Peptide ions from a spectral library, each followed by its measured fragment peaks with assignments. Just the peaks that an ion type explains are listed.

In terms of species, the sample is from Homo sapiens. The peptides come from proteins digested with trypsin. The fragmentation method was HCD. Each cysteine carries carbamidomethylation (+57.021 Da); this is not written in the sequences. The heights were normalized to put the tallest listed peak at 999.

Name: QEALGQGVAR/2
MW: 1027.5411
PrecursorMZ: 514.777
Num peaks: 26
157.109 12 y1-H2O
158.093 23 y1-NH3
171.113 14 int. LG
175.119 132 y1
186.087 17 int. GQ
229.129 34 y2-NH3
230.114 61 a2
240.098 242 b2-H2O
241.081 103 b2-NH3
246.156 90 y2
258.108 116 b2
299.173 14 int. LGQ
311.135 158 b3-H2O
312.118 133 b3-NH3
329.147 62 b3
345.224 22 y3
385.218 19 y4-NH3
402.246 266 y4
424.220 78 b4-H2O
425.200 17 b4-NH3
505.772 511 prec-H2O 2+
530.303 88 y5
570.301 74 y6-NH3
587.326 999 y6
700.410 278 y7
771.448 547 y8
Certainty: 0.99

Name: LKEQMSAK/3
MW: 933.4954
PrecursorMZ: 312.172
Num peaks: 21
129.103 440 y1-H2O
130.087 123 y1-NH3
147.113 254 y1
153.095 29 y3 2+
218.151 155 y2
240.098 58 int. EQ-H2O
242.187 58 b2
258.109 32 int. EQ
305.183 624 y3
306.498 145 prec-NH3 3+
353.219 32 b3-H2O
402.208 42 y7-H2O 2+
402.701 439 y7-NH3 2+
411.214 999 y7 2+
436.224 174 y4
482.263 58 b4-NH3
499.289 79 b4
547.258 54 y5-NH3
564.282 47 y5
675.315 49 y6-H2O
693.326 130 y6
Certainty: 0.99

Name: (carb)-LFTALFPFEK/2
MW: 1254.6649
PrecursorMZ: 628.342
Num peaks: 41
120.081 470 immonium F
129.102 404 a1
130.086 31 y1-NH3
145.097 30 int. TA-CO
147.113 73 y1
155.081 19 int. TA-H2O
157.097 273 b1
173.092 51 int. TA
217.133 125 int. FP-CO
221.128 61 int. FT-CO
231.112 65 int. FT-H2O
233.165 122 int. LF-CO
245.128 178 int. FP
249.123 41 int. FT
258.145 114 y2-H2O
261.159 62 int. LF
268.165 29 int. TAL-H2O
276.155 155 y2
277.118 18 int. FE
286.176 82 int. TAL
302.149 82 int. FTA-H2O
304.165 138 b2
320.159 29 int. FTA
374.170 219 int. PFE
387.202 292 b3-H2O
405.213 74 b3
423.223 130 y3
433.244 37 int. FTAL
458.239 190 b4-H2O
476.250 44 b4
502.266 56 y4-H2O
520.276 999 y4
521.239 60 int. FPFE
541.289 21 y9-H2O 2+
649.333 62 y5-H2O
667.344 322 y5
780.428 124 y6
851.465 115 y7
952.513 119 y8
1081.570 19 y9-H2O
1099.579 30 y9
Certainty: 0.99

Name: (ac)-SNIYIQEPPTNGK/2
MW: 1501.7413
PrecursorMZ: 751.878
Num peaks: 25
129.102 19 y1-H2O
136.076 117 immonium Y
204.135 66 y2
226.082 295 b2-H2O
244.092 285 b2
249.159 28 int. IY-CO
258.107 68 int. QE
277.155 20 int. IY
318.177 25 y3
329.182 408 a3
339.165 21 b3-H2O
357.176 701 b3
405.213 24 int. YIQ
410.204 25 int. PPTN
516.276 76 y5
520.239 383 b4
595.317 87 y6-H2O
596.306 101 y6-NH3
613.329 999 y6
742.366 130 y7
852.420 25 y8-H2O
853.404 182 y8-NH3
870.432 127 y8
983.514 200 y9
1146.581 260 y10
Certainty: 0.99

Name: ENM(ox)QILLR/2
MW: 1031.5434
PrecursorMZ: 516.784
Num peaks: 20
175.120 443 y1
226.084 94 b2-H2O
227.068 27 b2-NH3
244.095 35 b2
271.179 27 y2-NH3
276.103 66 int. M(ox)Q
288.206 428 y2
373.120 278 b3-H2O
374.107 29 b3-NH3
389.186 19 int. M(ox)QI
390.147 136 int. NM(ox)Q
391.135 26 b3
401.291 999 y3
501.180 147 b4-H2O
514.375 571 y4
614.264 80 b5-H2O
625.412 177 y5-NH3
642.437 426 y5
725.474 138 y6-CH4SO
789.472 140 y6
Certainty: 0.99

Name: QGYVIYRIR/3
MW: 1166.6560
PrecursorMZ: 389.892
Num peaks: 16
101.071 73 a1
136.075 999 immonium Y
168.076 52 b2-H2O
169.060 82 b2-NH3
175.118 220 y1
288.201 108 y2
304.185 112 y4 2+
360.728 434 y5 2+
383.887 417 prec-H2O 3+
410.262 355 y6 2+
427.274 46 y3-NH3
430.206 70 b4-H2O
491.793 126 y7 2+
520.305 138 y8 2+
590.333 130 y4-NH3
703.423 73 y5-NH3
Certainty: 0.99